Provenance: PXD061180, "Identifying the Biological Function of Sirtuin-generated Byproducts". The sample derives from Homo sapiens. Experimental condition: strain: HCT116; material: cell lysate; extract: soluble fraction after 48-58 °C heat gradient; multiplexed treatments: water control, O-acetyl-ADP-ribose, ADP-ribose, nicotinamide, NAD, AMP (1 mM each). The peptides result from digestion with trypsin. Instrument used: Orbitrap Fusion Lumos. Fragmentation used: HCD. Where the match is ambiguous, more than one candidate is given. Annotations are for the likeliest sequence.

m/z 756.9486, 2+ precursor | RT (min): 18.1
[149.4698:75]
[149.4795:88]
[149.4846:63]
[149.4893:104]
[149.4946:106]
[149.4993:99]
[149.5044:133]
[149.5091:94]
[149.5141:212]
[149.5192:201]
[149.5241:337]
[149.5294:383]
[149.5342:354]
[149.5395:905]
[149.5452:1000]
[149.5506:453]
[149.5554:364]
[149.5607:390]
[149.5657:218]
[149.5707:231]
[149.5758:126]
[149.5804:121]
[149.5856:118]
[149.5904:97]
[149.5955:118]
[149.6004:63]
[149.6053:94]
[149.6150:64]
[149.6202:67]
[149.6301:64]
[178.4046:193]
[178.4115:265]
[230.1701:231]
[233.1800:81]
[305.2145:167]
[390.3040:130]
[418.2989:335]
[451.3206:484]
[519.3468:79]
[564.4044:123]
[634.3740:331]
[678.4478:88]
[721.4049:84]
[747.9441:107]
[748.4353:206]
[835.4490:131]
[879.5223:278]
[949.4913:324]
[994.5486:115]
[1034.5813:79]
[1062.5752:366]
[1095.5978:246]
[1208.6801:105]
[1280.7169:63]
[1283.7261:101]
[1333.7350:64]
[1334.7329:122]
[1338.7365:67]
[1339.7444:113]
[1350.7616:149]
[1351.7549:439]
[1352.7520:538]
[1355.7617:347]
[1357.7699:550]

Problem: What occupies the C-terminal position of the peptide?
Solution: K (lysine).

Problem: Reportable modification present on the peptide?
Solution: Yes. Reportable: a TMTpro tag on the N-terminus and a TMTpro tag on K8.

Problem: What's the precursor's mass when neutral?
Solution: 1511.883 Da [(m/z − 1.00728) × 2].

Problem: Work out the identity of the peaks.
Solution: y1 451.3206, y2 564.4044, y3 678.4478, y5 879.5223, y6 994.5486, y7 1095.5978, b1 418.2989, b2 519.3468, b3 634.3740, b4 721.4049, b5 835.4490, b6 949.4913, b7 1062.5752, a1 390.3040, a7 1034.5813, precursor-H2O^2+ 747.9441, precursor-NH3^2+ 748.4353, intact tag 305.2145

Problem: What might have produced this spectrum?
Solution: {"(tmtpro)-LTDSNNIK(tmtpro)": 0.99}

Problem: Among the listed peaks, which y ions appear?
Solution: y1, y2, y3, y5, y6 and y7.